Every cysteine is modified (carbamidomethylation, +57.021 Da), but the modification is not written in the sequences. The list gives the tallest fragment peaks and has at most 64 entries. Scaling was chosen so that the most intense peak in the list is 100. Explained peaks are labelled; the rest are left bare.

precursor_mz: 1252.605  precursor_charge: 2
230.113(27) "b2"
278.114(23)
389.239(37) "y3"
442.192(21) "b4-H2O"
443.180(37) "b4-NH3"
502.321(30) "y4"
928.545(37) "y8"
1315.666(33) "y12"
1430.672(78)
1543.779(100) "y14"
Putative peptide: QTTEADTDVIDDSNAANLQILEK (0.90)
Mods: none
Calculated mass: 2503.1926 Da
Intensity explained: 76%
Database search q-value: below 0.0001
Residues whose order the peaks leave open: Q1-T2, T3-V9, I10-D11, D12-A15, A16-Q19, L21-K23

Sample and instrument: Taxonomy: Streptococcus mutans serotype C. Sample details: material: cytoplasmic membrane; medium: Terleckyj defined medium; genotype: sfp deletion. Digestion of the proteins employed trypsin. The mass spectrometer was Q Exactive HF.